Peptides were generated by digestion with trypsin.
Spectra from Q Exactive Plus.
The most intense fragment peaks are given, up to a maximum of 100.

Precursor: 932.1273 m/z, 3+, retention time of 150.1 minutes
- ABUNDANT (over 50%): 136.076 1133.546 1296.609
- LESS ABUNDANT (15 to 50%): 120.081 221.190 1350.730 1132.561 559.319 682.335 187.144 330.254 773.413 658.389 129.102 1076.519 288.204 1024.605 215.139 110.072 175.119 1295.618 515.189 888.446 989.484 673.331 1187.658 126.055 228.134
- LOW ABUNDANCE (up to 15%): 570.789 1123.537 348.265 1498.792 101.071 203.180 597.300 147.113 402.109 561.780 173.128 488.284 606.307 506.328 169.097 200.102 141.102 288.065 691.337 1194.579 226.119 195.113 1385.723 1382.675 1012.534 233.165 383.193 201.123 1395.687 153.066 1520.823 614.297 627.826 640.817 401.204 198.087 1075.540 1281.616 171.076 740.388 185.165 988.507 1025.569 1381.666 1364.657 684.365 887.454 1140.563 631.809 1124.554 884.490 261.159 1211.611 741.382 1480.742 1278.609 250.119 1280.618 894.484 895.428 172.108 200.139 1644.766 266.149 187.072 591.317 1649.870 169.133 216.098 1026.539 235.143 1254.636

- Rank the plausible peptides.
  QADLVTHFLDASTVYGSTDDVAAELR
How sure: strong

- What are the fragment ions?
  136.076 [imm Y], 1133.546 [y11], 1296.609 [y12], 120.081 [imm F], 559.319 [y5], 773.413 [y7], 658.389 [y6], 1076.519 [y10], 288.204 [y2], 110.072 [imm H], 175.119 [y1], 888.446 [y8], 989.484 [y9], 570.789 [b10^2], 1123.537 [b10-NH3], 101.071 [a1], 597.300 [b11-H2O^2], 561.780 [b10-H2O^2], 173.128 [internal-VT-CO], 488.284 [y4], 606.307 [b11^2], 200.102 [b2], 691.337 [b13-H2O^2], 1194.579 [b11-NH3], 1382.675 [b13-NH3], 233.165 [internal-FL-CO], 383.193 [b7^2], 201.123 [internal-VT], 1395.687 [y13], 640.817 [b12-H2O^2], 1281.616 [b12-NH3], 1381.666 [b13-H2O], 1140.563 [b10], 261.159 [internal-FL], 1211.611 [b11], 1480.742 [b14-H2O], 1278.609 [y12-H2O], 1280.618 [b12-H2O], 895.428 [b8-NH3], 172.108 [a2], 1644.766 [b15-NH3], 187.072 [internal-AD]

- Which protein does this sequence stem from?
  Uncharacterized protein (5564679, A0A1S4F7G0), residues 379 to 404 (not unique: other genes encoding it, 1).

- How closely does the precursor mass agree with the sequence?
  The calculated value is m/z 932.1225, and the resulting error is +5.1 ppm.